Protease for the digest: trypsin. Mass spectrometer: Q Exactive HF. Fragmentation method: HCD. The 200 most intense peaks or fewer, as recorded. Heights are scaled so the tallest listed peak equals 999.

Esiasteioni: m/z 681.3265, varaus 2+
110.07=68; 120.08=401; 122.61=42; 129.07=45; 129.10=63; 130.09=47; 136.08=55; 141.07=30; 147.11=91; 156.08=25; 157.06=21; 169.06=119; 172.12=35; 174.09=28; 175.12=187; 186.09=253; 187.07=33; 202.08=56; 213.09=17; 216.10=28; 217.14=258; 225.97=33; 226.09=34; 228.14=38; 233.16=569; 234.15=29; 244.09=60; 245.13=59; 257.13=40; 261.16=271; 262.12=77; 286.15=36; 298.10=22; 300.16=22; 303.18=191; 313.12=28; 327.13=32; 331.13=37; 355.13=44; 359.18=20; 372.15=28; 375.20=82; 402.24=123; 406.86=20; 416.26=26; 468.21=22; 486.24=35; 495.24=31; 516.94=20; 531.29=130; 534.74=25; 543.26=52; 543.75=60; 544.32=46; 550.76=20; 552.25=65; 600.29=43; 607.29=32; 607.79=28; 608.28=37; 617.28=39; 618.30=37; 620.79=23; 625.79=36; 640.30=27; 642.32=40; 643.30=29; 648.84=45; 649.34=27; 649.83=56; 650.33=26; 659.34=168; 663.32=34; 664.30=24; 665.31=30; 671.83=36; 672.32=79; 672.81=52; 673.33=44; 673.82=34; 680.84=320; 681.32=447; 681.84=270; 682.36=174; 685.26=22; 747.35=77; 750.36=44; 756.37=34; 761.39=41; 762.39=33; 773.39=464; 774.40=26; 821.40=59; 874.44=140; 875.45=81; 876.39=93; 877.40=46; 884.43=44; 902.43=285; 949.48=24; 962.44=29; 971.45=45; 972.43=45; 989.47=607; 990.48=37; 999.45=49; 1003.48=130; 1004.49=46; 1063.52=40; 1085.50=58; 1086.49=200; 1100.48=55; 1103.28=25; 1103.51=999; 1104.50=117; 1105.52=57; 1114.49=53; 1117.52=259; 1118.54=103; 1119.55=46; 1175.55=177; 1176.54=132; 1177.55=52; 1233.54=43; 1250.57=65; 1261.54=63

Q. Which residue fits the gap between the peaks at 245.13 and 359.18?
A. The gap comes to 114.05. The residue that fits is asparagine (N), residue mass 114.04.

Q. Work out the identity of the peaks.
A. y1 +R 175.12; y2 +Q 303.18; y3 +L 416.26; y4 +Q 544.32; y5 +D 659.34; y6 +N 773.39; y7 +T 874.44; y8 +E 1003.48; y9 +N 1117.52; b2 +ML 245.13; b3 +N 359.18; y2-NH3 286.15; y5-NH3 642.32; y6-NH3 756.37; a2 217.14; p-H2O++ 672.32; p-NH3++ 672.81; p++ 681.32; y6 13C 774.40; y7 13C 875.45

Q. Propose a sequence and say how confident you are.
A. MLNETNDQLQR 0.99

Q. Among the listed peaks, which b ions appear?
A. b2 and b3.

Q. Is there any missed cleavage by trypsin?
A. Zero missed sites.